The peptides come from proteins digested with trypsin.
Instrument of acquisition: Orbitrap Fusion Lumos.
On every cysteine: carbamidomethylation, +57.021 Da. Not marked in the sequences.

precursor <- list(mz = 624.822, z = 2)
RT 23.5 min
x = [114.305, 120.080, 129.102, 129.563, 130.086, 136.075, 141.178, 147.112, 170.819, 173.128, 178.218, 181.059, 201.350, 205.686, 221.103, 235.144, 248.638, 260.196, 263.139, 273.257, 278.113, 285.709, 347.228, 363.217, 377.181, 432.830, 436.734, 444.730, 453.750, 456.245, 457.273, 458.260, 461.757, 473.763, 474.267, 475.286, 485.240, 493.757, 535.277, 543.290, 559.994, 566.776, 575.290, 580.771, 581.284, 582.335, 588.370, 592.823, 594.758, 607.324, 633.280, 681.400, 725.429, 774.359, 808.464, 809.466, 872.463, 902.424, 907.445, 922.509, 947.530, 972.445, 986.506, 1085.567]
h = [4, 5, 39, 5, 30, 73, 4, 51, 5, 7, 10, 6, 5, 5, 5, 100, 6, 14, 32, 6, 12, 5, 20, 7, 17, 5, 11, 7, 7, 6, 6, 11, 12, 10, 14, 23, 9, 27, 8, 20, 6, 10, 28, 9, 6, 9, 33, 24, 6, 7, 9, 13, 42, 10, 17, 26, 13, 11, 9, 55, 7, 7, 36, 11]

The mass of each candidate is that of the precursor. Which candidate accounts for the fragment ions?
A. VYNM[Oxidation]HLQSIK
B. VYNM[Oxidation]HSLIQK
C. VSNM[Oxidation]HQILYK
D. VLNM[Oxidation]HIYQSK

Chosen: A (VYNM[Oxidation]HLQSIK). b and y ions matched: 16 for A, 11 for B, 2 for C and 2 for D.

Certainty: almost certain, 99%
Annotated peaks: 129.102 -> y1-H2O | 130.086 -> y1-NH3 | 136.075 -> immonium Y | 147.112 -> y1 | 235.144 -> a2 | 260.196 -> y2 | 263.139 -> b2 | 278.113 -> int(YN) | 347.228 -> y3 | 363.217 -> y6++ | 377.181 -> b3 | 436.734 -> y7++ | 457.273 -> y4-H2O | 458.260 -> y4-NH3 | 461.757 -> y8-CH4SO++ | 475.286 -> y4 | 485.240 -> y8-NH3++ | 493.757 -> y8++ | 543.290 -> y9-CH4SO++ | 566.776 -> y9-NH3++ | 575.290 -> y9++ | 588.370 -> y5 | 592.823 -> precursor-CH4SO++ | 725.429 -> y6 | 774.359 -> b6 | 808.464 -> y7-CH4SO | 872.463 -> y7 | 902.424 -> b7 | 922.509 -> y8-CH4SO | 986.506 -> y8 | 1085.567 -> y9-CH4SO